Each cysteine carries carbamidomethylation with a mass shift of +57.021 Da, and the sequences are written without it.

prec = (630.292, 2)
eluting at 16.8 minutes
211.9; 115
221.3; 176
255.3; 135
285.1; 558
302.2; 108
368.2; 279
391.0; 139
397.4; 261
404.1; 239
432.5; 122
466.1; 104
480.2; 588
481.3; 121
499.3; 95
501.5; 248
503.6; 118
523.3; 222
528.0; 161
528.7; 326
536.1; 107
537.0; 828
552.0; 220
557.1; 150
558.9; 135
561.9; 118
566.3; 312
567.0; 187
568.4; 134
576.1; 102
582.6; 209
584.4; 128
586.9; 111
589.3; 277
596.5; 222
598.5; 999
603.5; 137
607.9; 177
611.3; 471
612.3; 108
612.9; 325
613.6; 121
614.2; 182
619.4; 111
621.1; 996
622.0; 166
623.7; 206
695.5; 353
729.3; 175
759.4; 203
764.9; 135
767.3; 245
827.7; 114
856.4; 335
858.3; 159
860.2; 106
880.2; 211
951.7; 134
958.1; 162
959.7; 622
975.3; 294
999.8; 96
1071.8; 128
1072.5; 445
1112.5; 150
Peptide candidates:
  M[Oxidation]HDMDIPASVK - very strong
Modified residues: oxidation on M1; Intensity explained: 18%; Neutral mass: 1258.569 Da
Assigned peaks: 285.1 -> b2 | 404.1 -> y4 | 614.2 -> y6 | 621.1 -> precursor-H2O++ | 729.3 -> y7 | 759.4 -> b6 | 856.4 -> b7 | 1112.5 -> y10

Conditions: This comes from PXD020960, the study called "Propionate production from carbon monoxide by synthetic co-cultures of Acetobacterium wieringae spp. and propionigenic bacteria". The study's record names Acetobacterium wieringae and Anaerotignum neopropionicum DSM 3847. Recorded for this sample: strain: Acetobacterium wieringae strain JM + Anaerotignum neopropionicum DSM 3847; material: cell pellet; treatment: carbon monoxide with 20 mM acetate; medium: basal medium with 1 mM formate, 0.1 g/L yeast extract, 20 mM acetate, CO/N2/CO2 (50:30:20) headspace; time: day 4; extract: SDS lysate, in-gel trypsin digest; fraction: gel slice 2. Digestion of the proteins employed trypsin. For these measurements the instrument was LTQ Orbitrap and fragmentation was done by CID. Fragments were measured at unit resolution, so match them within 0.5 m/z.